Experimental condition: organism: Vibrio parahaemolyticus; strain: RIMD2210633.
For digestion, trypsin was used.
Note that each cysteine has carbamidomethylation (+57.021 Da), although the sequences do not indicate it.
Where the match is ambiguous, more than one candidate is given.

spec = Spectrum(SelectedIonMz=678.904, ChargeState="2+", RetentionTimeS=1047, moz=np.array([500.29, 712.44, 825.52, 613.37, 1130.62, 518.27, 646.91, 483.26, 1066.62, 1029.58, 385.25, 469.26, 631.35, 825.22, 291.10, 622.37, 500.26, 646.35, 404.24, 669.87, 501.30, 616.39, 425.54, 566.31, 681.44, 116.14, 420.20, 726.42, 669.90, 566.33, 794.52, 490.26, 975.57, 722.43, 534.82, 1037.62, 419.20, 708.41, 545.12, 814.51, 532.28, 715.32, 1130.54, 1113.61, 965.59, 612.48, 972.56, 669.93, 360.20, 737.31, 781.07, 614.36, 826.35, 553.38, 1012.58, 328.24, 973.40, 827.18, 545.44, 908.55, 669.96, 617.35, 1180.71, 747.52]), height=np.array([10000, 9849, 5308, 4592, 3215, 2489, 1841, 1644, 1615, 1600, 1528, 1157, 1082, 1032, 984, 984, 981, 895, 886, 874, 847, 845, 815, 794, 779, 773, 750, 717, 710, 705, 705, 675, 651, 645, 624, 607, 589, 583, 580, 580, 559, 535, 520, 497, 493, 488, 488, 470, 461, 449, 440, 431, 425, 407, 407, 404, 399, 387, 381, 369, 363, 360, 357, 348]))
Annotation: y4 (500.29) | y5 (613.37) | y6 (712.44) | y7 (825.52) | y8 (972.56) | y9 (1029.58) | y10 (1130.62) | y11²⁺ (622.37) | b4 (385.25) | b5 (532.28) | y4-NH3 (483.26) | y9-CH4SO (965.59) | y10-CH4SO (1066.62) | y10-NH3 (1113.61) | b7-H2O (726.42) | parent-CH4SO²⁺ (646.91) | parent-H2O²⁺ (669.90)
Sequence: LLTGM[+15.9949]LVIPEVR (confidence 0.99)
PTMs: oxidation on M5
Theoretical neutral mass: 1355.7847 Da
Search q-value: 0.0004
Neutral mass: 1355.793 Da